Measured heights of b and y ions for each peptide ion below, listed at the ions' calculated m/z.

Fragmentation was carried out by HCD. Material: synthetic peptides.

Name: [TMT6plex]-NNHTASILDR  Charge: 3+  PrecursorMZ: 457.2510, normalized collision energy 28
175.119 44 y1
290.146 8 y2
298.161 83 b3^2
344.213 6 b1
348.685 81 b4^2
384.204 22 b5^2
388.219 2 y7^2
403.230 25 y3
427.720 20 b6^2
456.749 17 y8^2
458.256 75 b2
484.262 4 b7^2
513.770 1 y9^2
516.314 19 y4
540.804 2 b8^2
595.315 24 b3
598.317 10 b9^2
603.346 86 y5
674.383 100 y6
775.431 38 y7

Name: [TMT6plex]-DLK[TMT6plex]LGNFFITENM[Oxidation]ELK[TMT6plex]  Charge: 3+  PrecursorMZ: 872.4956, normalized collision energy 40
345.197 34 b1
376.276 71 y1
408.273 14 b3^2
458.281 12 b2
464.815 11 b4^2
489.360 48 y2
493.326 16 b5^2
550.347 100 b6^2
618.402 28 y3
623.882 99 b7^2
697.416 81 b8^2
753.958 26 b9^2
765.438 2 y4
804.482 11 b10^2
869.003 8 b11^2
879.481 4 y5
926.024 4 b12^2
985.645 6 b5
1008.523 2 y6
1099.688 21 b6
1109.571 4 y7
1120.605 2 b15^2
1246.756 14 b7
1393.824 8 b8
1506.908 3 b9

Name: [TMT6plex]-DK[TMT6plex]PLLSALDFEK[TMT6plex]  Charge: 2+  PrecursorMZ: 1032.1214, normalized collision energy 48
345.197 100 b1
376.276 78 y1
505.318 19 y2
556.858 5 b6^2
652.387 31 y3
702.455 39 b2
706.432 2 b9^2
767.414 6 y4
799.508 16 b3
880.498 3 y5
912.592 14 b4
1025.676 7 b5
1038.567 2 y7
1112.708 4 b6
1151.651 2 y8
1183.745 2 b7
1411.856 2 b9

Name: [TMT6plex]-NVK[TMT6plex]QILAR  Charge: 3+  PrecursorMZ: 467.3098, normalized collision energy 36
175.119 100 y1
246.156 7 y2
344.213 15 b1
359.240 6 y3
400.773 34 b3^2
443.282 9 b2
464.803 78 b4^2
472.324 8 y4
479.324 11 y6^2
521.345 63 b5^2
528.858 12 y7^2
577.887 50 b6^2
600.383 10 y5
613.405 39 b7^2

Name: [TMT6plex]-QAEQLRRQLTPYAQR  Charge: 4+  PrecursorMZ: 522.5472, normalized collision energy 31
175.119 31 y1
317.669 31 y5^2
358.229 6 b1
371.223 6 b7^3
374.215 19 y3
413.909 6 b8^3
429.266 12 b2
485.286 25 b10^3
510.627 62 y12^3
537.278 19 y4
556.330 12 b7^2
558.308 31 b3
571.991 19 b12^3
595.670 31 b13^3
620.360 6 b8^2
634.331 100 y5
638.357 50 b14^3
735.378 6 y6

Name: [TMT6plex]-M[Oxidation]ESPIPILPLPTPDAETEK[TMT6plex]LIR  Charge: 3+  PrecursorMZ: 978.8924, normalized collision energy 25
175.119 6 y1
377.206 3 b1
379.776 4 y4^2
401.287 1 y3
494.821 3 y6^2
506.248 5 b2
593.280 7 b3
594.861 24 y8^2
700.901 14 y10^2
799.951 84 y12^2
803.417 49 b5
856.493 2 y13^2
900.470 1 b6
905.020 100 y14^2
961.562 16 y15^2
1013.554 26 b7
1066.630 30 y17^2
1126.638 62 b8
1171.698 11 y19^2
1188.715 2 y8
1215.214 7 y20^2
1279.736 3 y21^2
1336.775 25 b10
1380.779 6 b21^2
1400.795 14 y10
1501.842 3 y11
1534.875 2 b12
1598.895 37 y12
1711.979 2 y13
1746.955 3 b14
1809.032 15 y14

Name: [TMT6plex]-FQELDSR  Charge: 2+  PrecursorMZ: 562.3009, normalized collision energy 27
175.119 3 y1
262.151 100 y2
377.239 2 b1
490.262 2 y4
634.340 2 b3
862.451 23 b5

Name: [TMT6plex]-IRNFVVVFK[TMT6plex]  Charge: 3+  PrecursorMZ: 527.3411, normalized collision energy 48
250.181 34 b2^2
307.203 49 b3^2
343.254 35 b1
376.276 99 y1
380.737 47 b4^2
430.271 45 b5^2
479.805 31 b6^2
523.344 100 y2
529.340 7 b7^2
613.398 9 b3
622.413 51 y3
721.481 20 y4
760.467 18 b4
859.535 22 b5
958.604 14 b6
967.618 4 y6
1057.672 3 b7

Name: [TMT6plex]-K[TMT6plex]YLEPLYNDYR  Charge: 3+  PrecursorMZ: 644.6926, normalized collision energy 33
175.119 10 y1
294.218 5 b1^2
338.182 100 y2
375.749 10 b2^2
432.291 13 b3^2
470.730 2 y7^2
496.813 35 b4^2
545.339 11 b5^2
567.252 1 y4
587.428 2 b1
601.881 15 b6^2
683.413 4 b7^2
730.315 3 y5
740.434 2 b8^2
750.491 1 b2
797.948 25 b9^2
843.400 1 y6
863.576 1 b3
940.452 9 y7
992.618 5 b4
1069.495 2 y8

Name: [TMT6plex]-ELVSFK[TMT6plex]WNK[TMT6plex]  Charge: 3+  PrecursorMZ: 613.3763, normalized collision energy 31
359.213 79 b1
376.276 52 y1
472.297 44 b2
490.319 43 y2
517.332 25 y4^2
571.365 45 b3
581.865 78 b6^2
590.866 37 y5^2
634.382 53 y6^2
658.397 24 b4
674.905 31 b7^2
676.398 57 y3
683.916 72 y7^2
731.927 33 b8^2
740.458 74 y8^2
805.466 100 b5

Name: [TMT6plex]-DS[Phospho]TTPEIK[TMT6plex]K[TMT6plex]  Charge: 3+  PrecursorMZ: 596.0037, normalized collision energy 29
345.197 40 b1
367.270 5 y2^2
376.276 12 y1
423.812 29 y3^2
512.195 22 b2
536.860 100 y5^2
613.243 3 b3
637.908 67 y7^2
705.868 5 b8^2
714.291 5 b4
721.407 19 y8^2
940.386 3 b6

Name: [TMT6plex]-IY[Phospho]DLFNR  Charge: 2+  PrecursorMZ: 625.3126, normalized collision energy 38
175.119 69 y1
289.162 19 y2
343.254 23 b1
436.230 16 y3
549.314 78 y4
664.341 7 y5
701.311 100 b3
814.395 56 b4
907.371 14 y6
961.463 21 b5
1075.506 24 b6

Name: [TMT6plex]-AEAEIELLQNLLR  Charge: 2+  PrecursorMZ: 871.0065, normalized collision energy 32
175.119 67 y1
301.207 67 b1
430.250 100 b2
501.287 33 b3
630.330 67 b4
743.414 33 b5
869.557 33 y7
985.540 67 b7
1111.683 33 y9
1311.763 33 y11